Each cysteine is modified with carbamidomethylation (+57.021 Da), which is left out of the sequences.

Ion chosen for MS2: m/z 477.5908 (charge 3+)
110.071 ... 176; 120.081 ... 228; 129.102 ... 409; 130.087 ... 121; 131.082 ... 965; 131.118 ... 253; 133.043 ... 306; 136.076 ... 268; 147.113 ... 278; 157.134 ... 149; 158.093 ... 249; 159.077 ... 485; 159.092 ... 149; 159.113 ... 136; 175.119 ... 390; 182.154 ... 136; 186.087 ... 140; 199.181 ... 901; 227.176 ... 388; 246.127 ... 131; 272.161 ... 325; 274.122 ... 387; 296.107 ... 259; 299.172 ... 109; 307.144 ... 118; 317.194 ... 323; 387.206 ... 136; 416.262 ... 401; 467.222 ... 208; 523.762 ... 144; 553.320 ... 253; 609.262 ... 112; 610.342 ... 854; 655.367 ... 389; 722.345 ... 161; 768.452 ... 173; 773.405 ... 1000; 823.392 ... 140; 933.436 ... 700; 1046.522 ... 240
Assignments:
175.119	y1
317.194	y3
416.262	y4
553.320	y5
610.342	y6
773.405	y7
387.206	y7++
933.436	y8
467.222	y8++
1046.522	y9
523.762	y9++
159.077	b2
272.161	b3
158.093	y1-NH3
131.082	a2
199.181	int LI-CO
227.176	int LI
246.127	int LC-CO
274.122	int LC
110.071	immonium H
133.043	immonium C(cam)
136.076	immonium Y
Ranking:
1. SALILCYGHVAAR (high)
Bonds covered: 10 of 12
Taxon: Homo sapiens
Order not fixed by the main ion series: S1-A2

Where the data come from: Sample: Homo sapiens. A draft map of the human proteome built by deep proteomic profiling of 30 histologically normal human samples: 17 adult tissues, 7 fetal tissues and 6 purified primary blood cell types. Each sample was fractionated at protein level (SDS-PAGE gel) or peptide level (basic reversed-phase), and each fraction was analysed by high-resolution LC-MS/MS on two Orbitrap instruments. Experimental condition: clinical group: histologically normal; time: adult; material: frontal cortex; extract: SDS-PAGE gel protein fractionation; method: gel fractionation, LTQ Orbitrap Elite; fraction: 04. The digesting enzyme was trypsin. Which fragmentation method? HCD.